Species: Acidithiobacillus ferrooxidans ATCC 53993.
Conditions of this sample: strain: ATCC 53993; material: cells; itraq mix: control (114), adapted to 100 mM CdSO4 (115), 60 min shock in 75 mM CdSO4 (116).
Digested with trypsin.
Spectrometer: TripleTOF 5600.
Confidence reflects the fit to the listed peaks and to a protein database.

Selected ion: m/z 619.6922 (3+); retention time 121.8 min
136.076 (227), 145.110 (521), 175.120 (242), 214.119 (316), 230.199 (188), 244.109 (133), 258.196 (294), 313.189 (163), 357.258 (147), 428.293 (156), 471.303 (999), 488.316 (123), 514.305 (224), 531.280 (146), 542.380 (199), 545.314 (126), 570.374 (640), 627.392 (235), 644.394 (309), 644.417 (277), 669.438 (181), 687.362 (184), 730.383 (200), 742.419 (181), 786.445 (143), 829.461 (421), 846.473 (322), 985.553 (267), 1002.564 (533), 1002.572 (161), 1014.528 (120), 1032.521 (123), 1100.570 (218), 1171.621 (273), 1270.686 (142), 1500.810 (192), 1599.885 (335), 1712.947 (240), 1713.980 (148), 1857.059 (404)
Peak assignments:
175.120,y1 +R
644.417,y5
846.473,y7 +SD
1002.572,y9 +GV
1500.810,y14
1599.885,y15 +V
258.196,b1 +[iTRAQ4plex]-I
357.258,b2 +V
471.303,b3 +N
570.374,b4 +V
669.438,b5 +V
514.305,y4-NH3
627.392,y5-NH3
742.419,y6-NH3
829.461,y7-NH3
985.553,y9-NH3
1100.570,y10-NH3
1171.621,y11-NH3
1270.686,y12-NH3
230.199,a1
542.380,a4
1857.059,prec
214.119,int(VN)
313.189,int(VNV)
145.110,intact tag
Candidates:
1) [iTRAQ4plex]-IVNVVADGVSDLSLRR (prob. 99%)
Modifications: an iTRAQ 4-plex tag on the N-terminus | Molecular formula: C77[13C]3H141N24[15N]O25 | Bonds covered: 9 of 15 | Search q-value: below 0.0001 | Source protein: Hopanoid biosynthesis protein HpnM (DN052_15240, A0A2W1KL00) | Protein's organism: Acidithiobacillus ferrooxidans